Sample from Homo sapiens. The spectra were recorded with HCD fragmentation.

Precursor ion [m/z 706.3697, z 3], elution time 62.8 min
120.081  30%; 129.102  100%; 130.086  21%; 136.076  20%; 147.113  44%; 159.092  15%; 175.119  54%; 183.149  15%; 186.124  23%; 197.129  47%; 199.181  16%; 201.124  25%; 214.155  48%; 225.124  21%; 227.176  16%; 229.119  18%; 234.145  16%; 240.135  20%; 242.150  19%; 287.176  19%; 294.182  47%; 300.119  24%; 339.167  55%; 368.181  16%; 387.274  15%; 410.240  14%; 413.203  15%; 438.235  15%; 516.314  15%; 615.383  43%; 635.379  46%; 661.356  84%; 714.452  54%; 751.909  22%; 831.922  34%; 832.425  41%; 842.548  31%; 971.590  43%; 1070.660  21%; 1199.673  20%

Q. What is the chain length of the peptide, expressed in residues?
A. The peptide is 18 residues long.

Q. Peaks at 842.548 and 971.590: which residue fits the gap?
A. A residue mass of 129.043, that of glutamate (E), matches the observed gap of 129.042.

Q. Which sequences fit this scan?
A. QLNVC[Carbamidomethyl]SSEEVEKVVEIVR 99%

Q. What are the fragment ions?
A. 339.17 -> b3-NH3, 714.45 -> y6, 175.12 -> y1, 214.16 -> a2, 615.38 -> y5, 971.59 -> y8, 832.43 -> y14^2 13C, 831.92 -> y14^2, 842.55 -> y7, 751.91 -> y13^2, 225.12 -> b2-NH3, 1070.66 -> y9, 242.15 -> b2, 438.24 -> b4-NH3, 387.27 -> y3, 516.31 -> y4

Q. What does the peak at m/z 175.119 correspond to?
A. The peak at m/z 175.119 belongs to y1, i.e. the last residue (R), charge 1+.